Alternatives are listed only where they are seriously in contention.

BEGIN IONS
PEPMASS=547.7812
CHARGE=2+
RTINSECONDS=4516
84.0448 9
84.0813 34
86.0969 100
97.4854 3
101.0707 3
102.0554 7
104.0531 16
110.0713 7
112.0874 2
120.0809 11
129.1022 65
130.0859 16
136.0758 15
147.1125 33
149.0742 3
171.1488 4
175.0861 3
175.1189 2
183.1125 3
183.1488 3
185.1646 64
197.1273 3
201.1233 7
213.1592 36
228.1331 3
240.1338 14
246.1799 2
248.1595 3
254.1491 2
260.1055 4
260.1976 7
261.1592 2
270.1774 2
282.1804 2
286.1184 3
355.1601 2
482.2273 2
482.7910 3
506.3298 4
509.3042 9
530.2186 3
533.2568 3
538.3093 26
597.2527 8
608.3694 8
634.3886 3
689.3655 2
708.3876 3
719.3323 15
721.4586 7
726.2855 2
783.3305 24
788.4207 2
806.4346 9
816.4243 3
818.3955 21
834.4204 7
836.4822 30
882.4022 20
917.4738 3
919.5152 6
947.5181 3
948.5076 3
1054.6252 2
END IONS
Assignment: IVVWDM[Oxidation]STK (almost certain, 99%)
Formula: C49H79N11O15S
Theoretical neutral mass: 1093.5478 Da
Matched intensity: 61%
From protein: Protein MAK11 (MAK11, P20484)
Taxon: Saccharomyces cerevisiae
Measured neutral mass: 1093.548 Da
Residues whose order the peaks leave open: I1-V2, M6-S7
Peak assignments:
imm. K-NH3	84.08
imm. L/I	86.10
imm. M	104.05
y1-H2O	129.10
y1-NH3	130.09
y1	147.11
a2	185.16
b2	213.16
y2	248.16
y4	482.23
y5-CH4SO	533.26
y5	597.25
y6-CH4SO	719.33
y6	783.33
y7	882.40
y8-CH4SO	917.47

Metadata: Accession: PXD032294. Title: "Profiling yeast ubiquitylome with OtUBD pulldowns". Source species: Saccharomyces cerevisiae. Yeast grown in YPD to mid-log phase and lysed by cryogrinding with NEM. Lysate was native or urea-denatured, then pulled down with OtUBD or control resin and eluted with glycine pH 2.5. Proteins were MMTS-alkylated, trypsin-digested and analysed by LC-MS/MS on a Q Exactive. Experimental condition: material: whole cell lysate, affinity pulldown eluate; medium: YPD; time: mid-exponential phase. The protein sample was treated with trypsin for digestion. Spectra were acquired on Q Exactive.